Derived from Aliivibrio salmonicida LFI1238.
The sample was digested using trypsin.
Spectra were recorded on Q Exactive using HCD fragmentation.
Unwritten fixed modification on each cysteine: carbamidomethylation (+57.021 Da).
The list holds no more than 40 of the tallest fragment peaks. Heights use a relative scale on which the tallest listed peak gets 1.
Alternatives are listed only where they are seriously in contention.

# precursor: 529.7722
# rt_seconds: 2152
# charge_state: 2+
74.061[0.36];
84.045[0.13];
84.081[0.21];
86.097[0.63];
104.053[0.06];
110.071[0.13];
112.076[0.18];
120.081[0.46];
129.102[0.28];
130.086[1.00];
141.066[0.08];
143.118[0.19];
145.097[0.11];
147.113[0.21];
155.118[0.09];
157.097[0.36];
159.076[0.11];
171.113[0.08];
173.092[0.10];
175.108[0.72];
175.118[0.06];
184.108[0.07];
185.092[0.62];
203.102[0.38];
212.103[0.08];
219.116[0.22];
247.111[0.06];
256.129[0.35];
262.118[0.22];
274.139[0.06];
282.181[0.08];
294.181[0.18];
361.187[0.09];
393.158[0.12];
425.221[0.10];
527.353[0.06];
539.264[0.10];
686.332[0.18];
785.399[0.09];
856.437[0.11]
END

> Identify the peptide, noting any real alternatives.
TTAVFNMFK [0.99]

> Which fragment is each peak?
y1 (147.113) | y2 (294.181) | y3 (425.221) | y4 (539.264) | y5 (686.332) | y6 (785.399) | y7 (856.437) | b2 (203.102) | b3 (274.139) | y1-18 (129.102) | y1-17 (130.086) | b2-18 (185.092) | b3-18 (256.129) | a1 (74.061) | a2 (175.108) | internal AV-28 (143.118) | internal TA-28 (145.097) | internal AV (171.113) | internal TA (173.092) | internal FN (262.118) | internal VFN (361.187) | internal FNM (393.158) | imm(K-17) (84.081) | imm(M) (104.053) | imm(F) (120.081)

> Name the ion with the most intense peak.
At m/z 130.086: y1-17, corresponding to the last residue (K), charge 1+ after loss of ammonia.